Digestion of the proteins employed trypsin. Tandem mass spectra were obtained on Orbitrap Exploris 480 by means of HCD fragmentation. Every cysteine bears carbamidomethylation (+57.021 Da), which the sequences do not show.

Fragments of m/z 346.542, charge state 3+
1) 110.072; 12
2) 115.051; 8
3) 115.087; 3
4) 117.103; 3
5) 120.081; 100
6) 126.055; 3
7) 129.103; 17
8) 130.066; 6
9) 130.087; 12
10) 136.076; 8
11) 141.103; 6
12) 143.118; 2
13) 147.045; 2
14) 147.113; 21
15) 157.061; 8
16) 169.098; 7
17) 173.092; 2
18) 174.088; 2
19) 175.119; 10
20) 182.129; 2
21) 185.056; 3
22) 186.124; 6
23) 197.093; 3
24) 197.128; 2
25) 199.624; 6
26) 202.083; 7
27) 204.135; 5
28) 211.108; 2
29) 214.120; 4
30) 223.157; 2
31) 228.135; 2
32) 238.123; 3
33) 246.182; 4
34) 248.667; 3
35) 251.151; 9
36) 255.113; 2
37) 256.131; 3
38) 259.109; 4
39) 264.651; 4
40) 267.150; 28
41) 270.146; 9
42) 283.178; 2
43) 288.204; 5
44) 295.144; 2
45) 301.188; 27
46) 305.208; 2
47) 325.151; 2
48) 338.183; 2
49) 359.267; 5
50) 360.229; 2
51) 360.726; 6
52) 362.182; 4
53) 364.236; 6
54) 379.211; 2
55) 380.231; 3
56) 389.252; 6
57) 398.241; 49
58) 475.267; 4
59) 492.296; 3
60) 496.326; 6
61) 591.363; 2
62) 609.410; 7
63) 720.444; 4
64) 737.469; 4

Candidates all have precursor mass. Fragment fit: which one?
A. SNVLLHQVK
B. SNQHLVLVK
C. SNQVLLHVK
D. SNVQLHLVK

Choose D, SNVQLHLVK.

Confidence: 99%
Identified fragments: 110.072 = Imm-H, 129.103 = y1-18, 130.087 = y1-17, 147.113 = y1, 174.088 = a2, 185.056 = b2-17, 202.083 = b2, 246.182 = y2, 248.667 = y4^2, 305.208 = y5^2, 359.267 = y3, 360.726 = y6-17^2, 496.326 = y4, 609.410 = y5, 720.444 = y6-17, 737.469 = y6